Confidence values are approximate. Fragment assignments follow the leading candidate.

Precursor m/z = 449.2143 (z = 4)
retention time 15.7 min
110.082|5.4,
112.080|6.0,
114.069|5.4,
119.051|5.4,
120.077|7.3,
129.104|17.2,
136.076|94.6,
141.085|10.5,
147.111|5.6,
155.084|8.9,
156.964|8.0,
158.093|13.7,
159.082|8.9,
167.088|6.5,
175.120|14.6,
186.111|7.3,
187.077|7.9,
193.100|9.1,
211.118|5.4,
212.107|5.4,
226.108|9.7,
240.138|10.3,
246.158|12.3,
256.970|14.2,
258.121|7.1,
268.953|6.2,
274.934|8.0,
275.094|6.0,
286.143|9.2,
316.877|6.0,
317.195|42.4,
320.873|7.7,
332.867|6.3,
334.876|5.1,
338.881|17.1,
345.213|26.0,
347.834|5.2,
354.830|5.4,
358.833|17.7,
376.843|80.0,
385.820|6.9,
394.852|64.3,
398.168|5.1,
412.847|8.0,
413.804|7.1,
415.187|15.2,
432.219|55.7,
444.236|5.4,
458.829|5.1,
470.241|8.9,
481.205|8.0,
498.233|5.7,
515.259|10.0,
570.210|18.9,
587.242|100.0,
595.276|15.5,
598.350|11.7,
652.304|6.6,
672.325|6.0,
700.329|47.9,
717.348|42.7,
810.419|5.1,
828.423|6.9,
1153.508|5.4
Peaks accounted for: immonium Y (136.076) | y1-NH3 (158.093) | y1 (175.120) | y2 (246.158) | y3 (317.195) | b3-NH3 (398.168) | b3 (415.187) | y4 (432.219) | b5-NH3 (570.210) | b5 (587.242) | y5 (595.276) | y6 (652.304) | b6 (700.329) | b7-H2O (810.419) | b7 (828.423)
Rank 1: REEGDLKENAGYDAAR
Conf.: 99%
PTMs: none
Molecular formula: C73H116N24O29
Mass error: -3.3 ppm
Intensity explained: 44%
Bonds covered: 10 of 15
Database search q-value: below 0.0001
Protein match: Transcription elongation factor GreA (greA, Q8NRQ9)
Protein positions: 39-54
Species: Corynebacterium glutamicum
Measured neutral mass: 1792.828 Da
Order not fixed by the main ion series: R1-E3, G4-D5, E8-A10

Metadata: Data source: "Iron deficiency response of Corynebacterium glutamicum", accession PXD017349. The sample was sourced from Corynebacterium glutamicum ATCC 13032. Cells disrupted by bead beating; soluble proteins digested in solution with trypsin; ultrafiltered through a 10 kDa filter; nanoLC-MS/MS shotgun (DDA) and SWATH-MS on a TripleTOF 6600. The sample: strain: ATCC 13032; genotype: wild type; material: cells; medium: glucose minimal medium; time: late exponential phase; treatment: regular iron; dose: 36 µM iron. The peptides result from digestion with trypsin. These spectra were measured on TripleTOF 6600.